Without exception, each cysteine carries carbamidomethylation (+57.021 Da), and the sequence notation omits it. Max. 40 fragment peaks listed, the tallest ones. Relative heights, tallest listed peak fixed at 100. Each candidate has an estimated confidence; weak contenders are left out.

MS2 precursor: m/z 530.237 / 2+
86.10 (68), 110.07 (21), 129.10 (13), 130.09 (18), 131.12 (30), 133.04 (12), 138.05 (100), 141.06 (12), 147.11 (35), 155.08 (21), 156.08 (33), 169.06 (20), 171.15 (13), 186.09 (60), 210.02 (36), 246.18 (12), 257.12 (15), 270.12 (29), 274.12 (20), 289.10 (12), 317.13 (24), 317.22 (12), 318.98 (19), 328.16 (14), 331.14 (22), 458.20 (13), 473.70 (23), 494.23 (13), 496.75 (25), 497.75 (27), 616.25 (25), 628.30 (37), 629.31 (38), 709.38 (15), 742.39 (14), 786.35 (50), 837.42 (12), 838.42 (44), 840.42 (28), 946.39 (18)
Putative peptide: ICGICQATH - secure, 99%
Chemical formula: C42H70N14O14S2
Backbone bonds with an ion: 7 of 8
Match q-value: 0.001
Specificity: one end was not made by the enzyme
Stretches of unproven order: C5-Q6
Explained peaks:
86.10 (68) imm(L/I), 110.07 (21) imm(H), 129.10 (13) none, 130.09 (18) none, 131.12 (30) none, 133.04 (12) imm(C(cam)), 138.05 (100) none, 141.06 (12) none, 147.11 (35) none, 155.08 (21) none, 156.08 (33) y1, 169.06 (20) none, 171.15 (13) none, 186.09 (60) none, 210.02 (36) none, 246.18 (12) none, 257.12 (15) y2, 270.12 (29) none, 274.12 (20) b2, 289.10 (12) none, 317.13 (24) none, 317.22 (12) none, 318.98 (19) none, 328.16 (14) y3, 331.14 (22) b3, 458.20 (13) none, 473.70 (23) y8^2, 494.23 (13) none, 496.75 (25) none, 497.75 (27) none, 616.25 (25) y5, 628.30 (37) none, 629.31 (38) none, 709.38 (15) none, 742.39 (14) none, 786.35 (50) y7, 837.42 (12) none, 838.42 (44) none, 840.42 (28) none, 946.39 (18) y8

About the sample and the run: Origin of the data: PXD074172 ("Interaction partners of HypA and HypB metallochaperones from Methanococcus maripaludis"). The sample comes from Methanococcus maripaludis. Experimental condition: material: Strep-Tactin affinity-purified protein complexes. Enzyme used for proteolysis: trypsin. Data were collected on Orbitrap Fusion Lumos.